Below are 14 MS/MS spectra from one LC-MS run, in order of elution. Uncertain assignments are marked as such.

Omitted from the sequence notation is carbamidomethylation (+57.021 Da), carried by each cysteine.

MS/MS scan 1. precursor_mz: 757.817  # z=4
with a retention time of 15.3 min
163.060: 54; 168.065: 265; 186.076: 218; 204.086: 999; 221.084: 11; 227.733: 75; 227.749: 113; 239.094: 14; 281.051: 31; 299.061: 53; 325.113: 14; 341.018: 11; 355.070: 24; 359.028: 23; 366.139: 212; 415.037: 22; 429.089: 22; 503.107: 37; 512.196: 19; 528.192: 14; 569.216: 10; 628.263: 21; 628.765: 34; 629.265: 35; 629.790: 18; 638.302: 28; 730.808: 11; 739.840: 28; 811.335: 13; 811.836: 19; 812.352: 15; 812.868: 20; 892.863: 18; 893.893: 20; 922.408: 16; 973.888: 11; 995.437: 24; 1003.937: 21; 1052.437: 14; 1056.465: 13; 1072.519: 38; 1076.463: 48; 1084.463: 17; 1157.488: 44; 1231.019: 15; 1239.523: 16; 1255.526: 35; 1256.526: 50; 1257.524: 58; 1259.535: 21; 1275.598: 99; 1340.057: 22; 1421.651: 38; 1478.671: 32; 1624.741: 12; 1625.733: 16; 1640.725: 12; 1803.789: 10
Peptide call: no peptide assigned

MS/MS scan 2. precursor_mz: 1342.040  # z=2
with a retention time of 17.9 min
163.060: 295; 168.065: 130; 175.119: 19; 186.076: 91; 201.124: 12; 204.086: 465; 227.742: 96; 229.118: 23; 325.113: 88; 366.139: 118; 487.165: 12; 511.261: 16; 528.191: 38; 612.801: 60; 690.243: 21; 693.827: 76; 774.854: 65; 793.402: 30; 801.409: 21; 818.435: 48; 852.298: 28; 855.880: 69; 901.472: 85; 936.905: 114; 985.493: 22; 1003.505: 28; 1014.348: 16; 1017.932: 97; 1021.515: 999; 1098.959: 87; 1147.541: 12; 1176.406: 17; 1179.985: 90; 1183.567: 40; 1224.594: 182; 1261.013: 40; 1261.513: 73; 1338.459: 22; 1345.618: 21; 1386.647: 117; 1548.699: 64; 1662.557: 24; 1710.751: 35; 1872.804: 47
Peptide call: VELN[Glycan:HexNAc2Hex9]TSR
Probability: 0.90
Molecular formula: C103H175N13O68; Monoisotopic mass: 2682.0635 Da; Cleavages seen: 2 of 6; Order not shown by the fragments: V1-E2, L3-S6
Fragment ions: 168.065 is ox HexNAc-2H2O | 175.119 is y(1) | 186.076 is ox HexNAc-H2O | 201.124 is a(2) | 204.086 is ox HexNAc | 229.118 is b(2) | 366.139 is ox HexHexNAc | 511.261 is Y1++ | 528.191 is ox Hex2HexNAc | 612.801 is Y2++ | 693.827 is Y3++ | 774.854 is Y4++ | 818.435 is Y0 | 855.880 is Y5++ | 1021.515 is Y1 | 1224.594 is Y2 | 1386.647 is Y3 | 1548.699 is Y4 | 1710.751 is Y5

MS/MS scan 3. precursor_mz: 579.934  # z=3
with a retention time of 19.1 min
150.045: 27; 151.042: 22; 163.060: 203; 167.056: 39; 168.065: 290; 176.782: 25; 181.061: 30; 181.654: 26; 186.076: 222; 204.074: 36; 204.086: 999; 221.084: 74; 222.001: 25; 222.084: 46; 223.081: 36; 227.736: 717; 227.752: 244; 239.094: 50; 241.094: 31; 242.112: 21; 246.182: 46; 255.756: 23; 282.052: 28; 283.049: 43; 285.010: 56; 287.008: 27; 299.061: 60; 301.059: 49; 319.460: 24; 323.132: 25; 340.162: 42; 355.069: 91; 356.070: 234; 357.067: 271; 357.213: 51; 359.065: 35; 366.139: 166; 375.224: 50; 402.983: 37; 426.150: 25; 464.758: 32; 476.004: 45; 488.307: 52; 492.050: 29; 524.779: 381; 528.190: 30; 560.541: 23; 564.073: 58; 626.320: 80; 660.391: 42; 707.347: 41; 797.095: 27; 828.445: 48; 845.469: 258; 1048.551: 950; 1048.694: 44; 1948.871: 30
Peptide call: AN[Glycan:HexNAc2Hex3]ATIEVK
Probability: 0.90
Molecular formula: C70H120N12O38; Monoisotopic mass: 1736.7827 Da; Cleavages seen: 4 of 7; Order not shown by the fragments: A1-N2, A3-T4, V7-K8
Fragment ions: 168.065 is ox HexNAc-2H2O | 186.076 is ox HexNAc-H2O | 204.086 is ox HexNAc | 246.182 is y(2) | 340.162 is b(4)-H2O | 357.213 is y(3)-H2O | 366.139 is ox HexHexNAc | 375.224 is y(3) | 488.307 is y(4) | 524.779 is Y1++ | 528.190 is ox Hex2HexNAc | 626.320 is Y2++ | 660.391 is y(6) | 707.347 is Y3++ | 845.469 is Y0 | 1048.551 is Y1

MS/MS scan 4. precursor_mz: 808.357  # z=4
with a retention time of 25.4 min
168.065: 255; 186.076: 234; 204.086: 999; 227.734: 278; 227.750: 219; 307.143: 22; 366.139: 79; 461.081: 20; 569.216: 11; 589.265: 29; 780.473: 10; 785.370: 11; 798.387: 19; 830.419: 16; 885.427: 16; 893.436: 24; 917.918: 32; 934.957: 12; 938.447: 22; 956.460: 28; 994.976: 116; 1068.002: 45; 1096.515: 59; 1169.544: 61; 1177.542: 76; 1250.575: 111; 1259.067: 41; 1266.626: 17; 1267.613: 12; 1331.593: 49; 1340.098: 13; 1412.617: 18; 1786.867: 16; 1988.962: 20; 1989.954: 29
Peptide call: LNQASFHSAPNVN[Glycan:HexNAc4Hex3Fuc1]VCK
Probability: 0.90
Molecular formula: C132H212N28O63S; Monoisotopic mass: 3229.3967 Da; Cleavages seen: 5 of 15; Order not shown by the fragments: L1-H7, P10-V12, N13-V14, C15-K16
Fragment ions: 168.065 is ox HexNAc-2H2O | 186.076 is ox HexNAc-H2O | 204.086 is ox HexNAc | 307.143 is y(2) | 366.139 is ox HexHexNAc | 785.370 is Y3+++ | 798.387 is b(7) | 830.419 is y(7) | 885.427 is b(8) | 893.436 is Y0++ | 938.447 is b(9)-H2O | 956.460 is b(9) | 994.976 is Y1++ | 1068.002 is Y1+Fuc++ | 1096.515 is Y2++ | 1169.544 is Y2+Fuc++ | 1177.542 is Y3++ | 1266.626 is b(12) | 1988.962 is Y1 | 1989.954 is Y1 isotope

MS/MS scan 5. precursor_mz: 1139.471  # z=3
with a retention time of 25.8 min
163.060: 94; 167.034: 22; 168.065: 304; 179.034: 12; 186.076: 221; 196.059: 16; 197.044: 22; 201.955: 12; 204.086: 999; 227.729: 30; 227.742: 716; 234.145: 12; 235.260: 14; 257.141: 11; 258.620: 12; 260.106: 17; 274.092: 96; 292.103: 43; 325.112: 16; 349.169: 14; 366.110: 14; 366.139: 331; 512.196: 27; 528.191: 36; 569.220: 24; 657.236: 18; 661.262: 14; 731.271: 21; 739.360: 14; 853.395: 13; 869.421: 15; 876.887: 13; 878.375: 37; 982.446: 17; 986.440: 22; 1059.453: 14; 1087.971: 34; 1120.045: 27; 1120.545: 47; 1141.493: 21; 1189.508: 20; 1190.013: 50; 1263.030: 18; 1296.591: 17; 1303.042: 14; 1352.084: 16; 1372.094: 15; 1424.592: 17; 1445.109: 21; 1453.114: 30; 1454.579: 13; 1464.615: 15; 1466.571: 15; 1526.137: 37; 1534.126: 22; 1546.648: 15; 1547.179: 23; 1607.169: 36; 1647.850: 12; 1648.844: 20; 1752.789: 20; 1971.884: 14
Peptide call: VCTGNESLEENYVQDSK carrying about 1445 Da of N-glycan of unsettled composition
Probability: 0.90
Fragment ions: 168.065 is ox HexNAc-2H2O | 186.076 is ox HexNAc-H2O | 204.086 is ox HexNAc | 234.145 is y(2) | 260.106 is b(2) | 349.169 is y(3) | 366.139 is ox HexHexNAc | 512.196 is ox HexHexNAcFuc | 528.191 is ox Hex2HexNAc | 661.262 is b(6) | 731.271 is b(7)-NH3 | 739.360 is y(6) | 853.395 is y(7) | 982.446 is y(8) | 986.440 is Y0++ | 1087.971 is Y1++ | 1189.508 is Y2++ | 1190.013 is Y2++ isotope | 1971.884 is Y0

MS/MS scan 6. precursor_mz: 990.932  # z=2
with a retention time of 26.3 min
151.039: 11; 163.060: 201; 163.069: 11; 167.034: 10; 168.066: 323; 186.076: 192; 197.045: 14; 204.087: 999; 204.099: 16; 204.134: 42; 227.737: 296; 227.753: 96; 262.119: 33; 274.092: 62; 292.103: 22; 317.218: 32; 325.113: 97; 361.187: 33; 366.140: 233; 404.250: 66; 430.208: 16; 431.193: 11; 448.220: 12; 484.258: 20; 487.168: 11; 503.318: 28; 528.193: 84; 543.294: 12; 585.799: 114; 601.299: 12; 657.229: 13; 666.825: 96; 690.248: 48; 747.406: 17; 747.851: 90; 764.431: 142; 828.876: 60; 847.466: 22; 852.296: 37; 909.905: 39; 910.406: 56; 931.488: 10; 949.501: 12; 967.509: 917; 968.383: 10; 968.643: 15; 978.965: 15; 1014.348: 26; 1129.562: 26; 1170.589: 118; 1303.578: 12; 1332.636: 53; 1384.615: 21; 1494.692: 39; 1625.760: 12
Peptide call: FNVSLGK plus an N-glycan near 1216 Da; its composition is open
Probability: 0.90
Fragment ions: 168.066 is ox HexNAc-2H2O | 186.076 is ox HexNAc-H2O | 204.087 is ox HexNAc | 204.134 is y(2) | 262.119 is b(2) | 317.218 is y(3) | 361.187 is b(3) | 366.140 is ox HexHexNAc | 404.250 is y(4) | 430.208 is b(4)-H2O | 431.193 is b(4)-NH3 | 448.220 is b(4) | 484.258 is Y1++ | 503.318 is y(5) | 528.193 is ox Hex2HexNAc | 543.294 is b(5)-H2O | 585.799 is Y2++ | 601.299 is b(6)-NH3 | 666.825 is Y3++ | 747.851 is Y4++ | 764.431 is Y0 | 828.876 is Y5++ | 967.509 is Y1 | 1170.589 is Y2 | 1332.636 is Y3 | 1494.692 is Y4

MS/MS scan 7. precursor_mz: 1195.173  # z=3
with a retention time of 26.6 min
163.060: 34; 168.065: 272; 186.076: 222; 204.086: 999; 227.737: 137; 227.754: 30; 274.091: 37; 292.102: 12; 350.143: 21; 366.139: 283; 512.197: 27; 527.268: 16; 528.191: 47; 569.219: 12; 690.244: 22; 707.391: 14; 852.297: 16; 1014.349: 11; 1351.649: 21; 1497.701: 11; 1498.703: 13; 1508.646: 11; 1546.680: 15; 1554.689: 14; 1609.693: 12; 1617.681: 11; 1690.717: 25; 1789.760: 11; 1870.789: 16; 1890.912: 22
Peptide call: unassigned

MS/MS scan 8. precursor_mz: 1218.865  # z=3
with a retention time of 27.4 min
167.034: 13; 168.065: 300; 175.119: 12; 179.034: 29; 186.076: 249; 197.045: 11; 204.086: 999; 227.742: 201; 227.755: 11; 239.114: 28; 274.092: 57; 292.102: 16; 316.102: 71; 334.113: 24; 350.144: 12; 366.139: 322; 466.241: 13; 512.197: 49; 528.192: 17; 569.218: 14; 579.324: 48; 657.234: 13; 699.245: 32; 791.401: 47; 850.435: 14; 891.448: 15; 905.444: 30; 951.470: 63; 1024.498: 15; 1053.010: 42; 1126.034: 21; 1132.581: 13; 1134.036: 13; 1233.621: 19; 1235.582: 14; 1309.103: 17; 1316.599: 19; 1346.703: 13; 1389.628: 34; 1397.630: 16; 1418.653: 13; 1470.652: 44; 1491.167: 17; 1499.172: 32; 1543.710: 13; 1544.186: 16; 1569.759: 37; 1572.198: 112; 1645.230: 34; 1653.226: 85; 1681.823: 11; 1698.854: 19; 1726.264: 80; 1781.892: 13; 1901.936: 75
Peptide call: THNLTNLNPDLQYR with an N-glycan of about 1956 Da, composition not settled
Probability: 0.90
Fragment ions: 168.065 is ox HexNAc-2H2O | 175.119 is y(1) | 186.076 is ox HexNAc-H2O | 204.086 is ox HexNAc | 239.114 is b(2) | 366.139 is ox HexHexNAc | 466.241 is b(4) | 512.197 is ox HexHexNAcFuc | 528.192 is ox Hex2HexNAc | 579.324 is y(4) | 791.401 is y(6) | 905.444 is y(7) | 951.470 is Y1++ | 1024.498 is Y1+Fuc++ | 1053.010 is Y2++ | 1126.034 is Y2+Fuc++ | 1132.581 is y(9) | 1134.036 is Y3++ | 1233.621 is b(11) | 1346.703 is y(11) | 1698.854 is Y0 | 1901.936 is Y1

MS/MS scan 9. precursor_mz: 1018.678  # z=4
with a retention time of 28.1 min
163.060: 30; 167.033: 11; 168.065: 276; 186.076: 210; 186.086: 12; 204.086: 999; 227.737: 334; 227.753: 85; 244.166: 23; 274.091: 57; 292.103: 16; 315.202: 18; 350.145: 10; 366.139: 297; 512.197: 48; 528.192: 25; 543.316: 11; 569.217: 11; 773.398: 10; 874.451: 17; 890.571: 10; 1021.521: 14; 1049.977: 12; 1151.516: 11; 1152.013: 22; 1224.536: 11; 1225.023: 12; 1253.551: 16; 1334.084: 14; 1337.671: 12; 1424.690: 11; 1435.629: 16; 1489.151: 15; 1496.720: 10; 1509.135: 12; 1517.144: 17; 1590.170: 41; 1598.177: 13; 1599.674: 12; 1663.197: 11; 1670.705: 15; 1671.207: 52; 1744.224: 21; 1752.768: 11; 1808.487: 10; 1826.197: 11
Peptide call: GTNESDASSTQFTTEIDAPK carrying about 1972 Da of N-glycan of unsettled composition, taking the precursor as the M+1 isotope peak
Probability: 0.90
Fragment ions: 168.065 is ox HexNAc-2H2O | 186.076 is ox HexNAc-H2O | 204.086 is ox HexNAc | 244.166 is y(2) | 315.202 is y(3) | 366.139 is ox HexHexNAc | 512.197 is ox HexHexNAcFuc | 528.192 is ox Hex2HexNAc | 543.316 is y(5) | 773.398 is y(7) | 874.451 is y(8) | 1021.521 is y(9) | 1049.977 is Y0++ | 1151.516 is Y1++ | 1152.013 is Y1++ isotope | 1224.536 is Y1+Fuc++ | 1334.084 is Y3++ | 1337.671 is y(12) | 1424.690 is y(13)

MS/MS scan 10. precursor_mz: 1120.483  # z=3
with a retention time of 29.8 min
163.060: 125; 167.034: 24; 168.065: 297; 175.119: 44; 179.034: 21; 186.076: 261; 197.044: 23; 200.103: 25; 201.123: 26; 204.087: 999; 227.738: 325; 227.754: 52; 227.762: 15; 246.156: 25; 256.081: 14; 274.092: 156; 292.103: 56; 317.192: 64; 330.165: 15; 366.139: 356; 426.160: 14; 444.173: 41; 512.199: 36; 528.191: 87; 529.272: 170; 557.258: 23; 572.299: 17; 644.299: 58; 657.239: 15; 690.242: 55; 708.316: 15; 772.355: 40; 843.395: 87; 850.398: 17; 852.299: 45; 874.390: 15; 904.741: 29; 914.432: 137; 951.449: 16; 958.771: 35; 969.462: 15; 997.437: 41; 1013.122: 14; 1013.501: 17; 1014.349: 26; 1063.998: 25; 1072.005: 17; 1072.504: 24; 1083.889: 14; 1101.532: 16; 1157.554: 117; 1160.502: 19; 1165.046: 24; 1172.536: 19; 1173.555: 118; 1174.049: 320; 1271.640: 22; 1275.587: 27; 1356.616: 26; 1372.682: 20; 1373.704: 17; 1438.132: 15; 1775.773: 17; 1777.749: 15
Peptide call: EDAQINTTIGSVAAQDPDAAR with an N-glycan of about 1216 Da, composition not settled
Probability: 0.90
Fragment ions: 168.065 is ox HexNAc-2H2O | 175.119 is y(1) | 186.076 is ox HexNAc-H2O | 200.103 is int AQ | 204.087 is ox HexNAc | 246.156 is y(2) | 317.192 is y(3) | 366.139 is ox HexHexNAc | 426.160 is b(4)-H2O | 444.173 is b(4) | 528.191 is ox Hex2HexNAc | 529.272 is y(5) | 557.258 is b(5) | 644.299 is y(6) | 772.355 is b(7) | 843.395 is y(8) | 850.398 is Y2+++ | 914.432 is y(9) | 1013.501 is y(10) | 1157.554 is y(12) | 1173.555 is Y1++ | 1174.049 is Y1++ isotope

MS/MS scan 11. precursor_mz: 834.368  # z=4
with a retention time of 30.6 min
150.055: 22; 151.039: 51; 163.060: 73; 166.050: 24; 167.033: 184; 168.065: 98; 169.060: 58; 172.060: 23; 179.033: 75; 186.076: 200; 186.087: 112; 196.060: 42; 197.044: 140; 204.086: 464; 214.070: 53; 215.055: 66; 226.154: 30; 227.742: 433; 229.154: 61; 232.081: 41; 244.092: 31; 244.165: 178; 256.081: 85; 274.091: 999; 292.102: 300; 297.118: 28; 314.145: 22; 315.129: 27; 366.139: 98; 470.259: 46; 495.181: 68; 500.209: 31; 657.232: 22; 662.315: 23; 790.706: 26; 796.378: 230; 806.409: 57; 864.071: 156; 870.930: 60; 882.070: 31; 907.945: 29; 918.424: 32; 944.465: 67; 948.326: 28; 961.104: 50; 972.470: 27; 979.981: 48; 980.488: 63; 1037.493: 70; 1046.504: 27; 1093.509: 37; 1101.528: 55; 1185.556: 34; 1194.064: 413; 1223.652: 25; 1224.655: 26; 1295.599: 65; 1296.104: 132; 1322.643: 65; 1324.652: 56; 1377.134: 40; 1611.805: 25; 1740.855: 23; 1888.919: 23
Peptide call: KPIEDPANDTVDFPK with an N-glycan of about 1648 Da, composition not settled, taking the precursor as the M+1 isotope peak
Probability: 0.90
Fragment ions: 168.065 is ox HexNAc-2H2O | 186.076 is ox HexNAc-H2O | 204.086 is ox HexNAc | 226.154 is b(2) | 244.165 is y(2) | 366.139 is ox HexHexNAc | 918.424 is y(8)-NH3 | 980.488 is b(9) | 1046.504 is Y2++ | 1295.599 is b(12) | 1888.919 is Y1

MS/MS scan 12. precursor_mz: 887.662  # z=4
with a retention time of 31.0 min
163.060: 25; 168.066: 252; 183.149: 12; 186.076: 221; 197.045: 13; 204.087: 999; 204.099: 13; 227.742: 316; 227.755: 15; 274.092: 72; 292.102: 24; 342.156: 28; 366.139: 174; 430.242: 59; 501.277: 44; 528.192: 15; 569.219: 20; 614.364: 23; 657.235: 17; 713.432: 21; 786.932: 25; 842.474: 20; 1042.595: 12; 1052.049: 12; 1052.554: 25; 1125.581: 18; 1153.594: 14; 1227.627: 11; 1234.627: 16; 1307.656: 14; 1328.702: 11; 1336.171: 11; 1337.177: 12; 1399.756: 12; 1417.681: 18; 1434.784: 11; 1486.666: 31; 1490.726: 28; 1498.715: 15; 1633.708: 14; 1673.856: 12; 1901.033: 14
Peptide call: LNATTANTATVEVLAPSAR plus an N-glycan near 1648 Da; its composition is open
Probability: 0.90
Fragment ions: 168.066 is ox HexNAc-2H2O | 186.076 is ox HexNAc-H2O | 204.087 is ox HexNAc | 366.139 is ox HexHexNAc | 430.242 is y(4) | 501.277 is y(5) | 528.192 is ox Hex2HexNAc | 614.364 is y(6) | 713.432 is y(7) | 842.474 is y(8) | 1042.595 is y(10) | 1052.049 is Y1++ | 1052.554 is Y1++ isotope | 1153.594 is Y2++ | 1234.627 is Y3++ | 1328.702 is y(13) | 1399.756 is b(14)

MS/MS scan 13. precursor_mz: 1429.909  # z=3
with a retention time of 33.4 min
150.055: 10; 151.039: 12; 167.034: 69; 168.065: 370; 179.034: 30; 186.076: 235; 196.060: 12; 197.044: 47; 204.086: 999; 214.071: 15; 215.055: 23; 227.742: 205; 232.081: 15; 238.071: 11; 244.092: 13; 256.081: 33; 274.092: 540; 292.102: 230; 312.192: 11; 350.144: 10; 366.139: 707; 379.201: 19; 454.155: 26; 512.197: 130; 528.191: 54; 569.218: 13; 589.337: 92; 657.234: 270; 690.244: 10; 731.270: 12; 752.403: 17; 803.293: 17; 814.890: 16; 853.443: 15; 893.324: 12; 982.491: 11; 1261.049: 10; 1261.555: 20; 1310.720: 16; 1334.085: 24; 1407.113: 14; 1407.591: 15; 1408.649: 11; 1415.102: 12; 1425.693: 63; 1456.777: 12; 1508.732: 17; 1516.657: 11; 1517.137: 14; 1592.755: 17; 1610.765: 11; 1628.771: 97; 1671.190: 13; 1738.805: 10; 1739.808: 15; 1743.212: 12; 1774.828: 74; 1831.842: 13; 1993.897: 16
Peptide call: NESLETYPLTMK with an N-glycan of about 2862 Da, composition not settled
Probability: 0.90
Fragment ions: 168.065 is ox HexNAc-2H2O | 186.076 is ox HexNAc-H2O | 204.086 is ox HexNAc | 244.092 is b(2) | 274.092 is ox NeuAc-H2O | 292.102 is ox NeuAc | 312.192 is int PLT | 366.139 is ox HexHexNAc | 379.201 is y(3) | 512.197 is ox HexHexNAcFuc | 528.191 is ox Hex2HexNAc | 589.337 is y(5) | 657.234 is ox HexHexNAcNeuAc | 752.403 is y(6) | 814.890 is Y1++ | 853.443 is y(7) | 982.491 is y(8) | 1425.693 is Y0 | 1628.771 is Y1 | 1774.828 is Y1+Fuc | 1831.842 is Y2 | 1993.897 is Y3

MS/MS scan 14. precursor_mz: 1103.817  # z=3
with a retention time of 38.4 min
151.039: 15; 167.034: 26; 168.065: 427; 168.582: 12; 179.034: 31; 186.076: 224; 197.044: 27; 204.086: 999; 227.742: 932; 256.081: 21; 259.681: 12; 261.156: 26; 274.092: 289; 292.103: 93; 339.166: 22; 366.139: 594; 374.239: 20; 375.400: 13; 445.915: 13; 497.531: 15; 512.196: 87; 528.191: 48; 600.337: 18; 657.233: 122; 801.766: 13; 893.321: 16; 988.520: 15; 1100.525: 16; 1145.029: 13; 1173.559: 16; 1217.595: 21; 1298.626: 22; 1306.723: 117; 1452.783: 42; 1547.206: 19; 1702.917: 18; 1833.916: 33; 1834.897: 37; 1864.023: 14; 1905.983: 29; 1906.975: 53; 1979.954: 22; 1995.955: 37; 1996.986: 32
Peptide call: ELNILFLNK plus an N-glycan near 2206 Da; its composition is open
Probability: 0.90
Fragment ions: 168.065 is ox HexNAc-2H2O | 186.076 is ox HexNAc-H2O | 204.086 is ox HexNAc | 261.156 is y(2) | 274.092 is ox NeuAc-H2O | 292.103 is ox NeuAc | 339.166 is b(3)-H2O | 366.139 is ox HexHexNAc | 374.239 is y(3) | 512.196 is ox HexHexNAcFuc | 528.191 is ox Hex2HexNAc | 657.233 is ox HexHexNAcNeuAc | 1306.723 is Y1 | 1452.783 is Y1+Fuc | 1833.916 is Y4 | 1995.955 is Y5

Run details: The proteins underwent trypsin digestion. Fragmentation method: HCD.